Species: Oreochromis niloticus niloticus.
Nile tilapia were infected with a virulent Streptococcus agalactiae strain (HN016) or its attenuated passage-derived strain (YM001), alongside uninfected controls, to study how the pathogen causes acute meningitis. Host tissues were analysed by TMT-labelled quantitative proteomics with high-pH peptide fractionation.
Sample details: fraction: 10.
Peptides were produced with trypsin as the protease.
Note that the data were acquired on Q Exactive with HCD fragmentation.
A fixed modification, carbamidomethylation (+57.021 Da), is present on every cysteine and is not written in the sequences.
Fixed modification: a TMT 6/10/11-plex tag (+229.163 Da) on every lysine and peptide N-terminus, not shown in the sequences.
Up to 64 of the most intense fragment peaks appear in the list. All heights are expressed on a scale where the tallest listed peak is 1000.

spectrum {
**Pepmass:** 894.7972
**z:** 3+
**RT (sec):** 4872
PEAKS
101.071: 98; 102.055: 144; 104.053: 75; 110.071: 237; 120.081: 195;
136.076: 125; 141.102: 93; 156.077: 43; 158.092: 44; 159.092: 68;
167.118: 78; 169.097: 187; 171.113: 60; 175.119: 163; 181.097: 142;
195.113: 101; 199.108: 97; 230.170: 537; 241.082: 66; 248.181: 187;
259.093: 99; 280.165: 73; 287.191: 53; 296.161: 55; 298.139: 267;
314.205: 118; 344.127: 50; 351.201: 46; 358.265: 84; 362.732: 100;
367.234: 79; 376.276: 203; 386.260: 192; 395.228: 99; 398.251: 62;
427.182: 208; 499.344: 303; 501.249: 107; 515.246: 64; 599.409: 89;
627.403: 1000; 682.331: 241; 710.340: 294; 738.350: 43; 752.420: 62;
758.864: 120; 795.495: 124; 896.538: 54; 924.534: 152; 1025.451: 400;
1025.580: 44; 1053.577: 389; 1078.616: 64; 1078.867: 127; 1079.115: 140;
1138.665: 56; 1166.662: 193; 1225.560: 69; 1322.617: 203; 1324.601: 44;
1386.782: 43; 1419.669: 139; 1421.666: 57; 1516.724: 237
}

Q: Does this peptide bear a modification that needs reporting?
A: No modification to report.

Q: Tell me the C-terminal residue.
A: The residue is arginine (R).

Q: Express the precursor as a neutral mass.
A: (m/z − 1.00728) × 3 = 2681.370 Da.

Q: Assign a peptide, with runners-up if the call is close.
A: GVIQPAEELPPPTVPMDYSWAR (confident, 99%)

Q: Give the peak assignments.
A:
101.07: imm. Q
102.06: imm. E
104.05: imm. M
136.08: imm. Y
141.10: internal PA-CO
158.09: y1-NH3
159.09: imm. W
167.12: internal PP-CO
169.10: internal PA
171.11: internal PT-CO
175.12: y1
181.10: internal PT-H2O
195.11: internal PP
199.11: internal PT
230.17: whole tag
241.08: internal EE-H2O
259.09: internal EE
287.19: b1
296.16: internal PPT
298.14: internal PAE
344.13: internal PMD
358.27: a2
386.26: b2
395.23: internal PPTV
427.18: internal PAEE
499.34: b3
599.41: a4
627.40: b4
682.33: y5
710.34: y12²⁺
758.86: y13²⁺
795.50: b6
896.54: a7
924.53: b7
1025.45: y8
1025.58: a8
1053.58: b8
1138.67: a9
1166.66: b9
1225.56: y10
1322.62: y11
1419.67: y12
1516.72: y13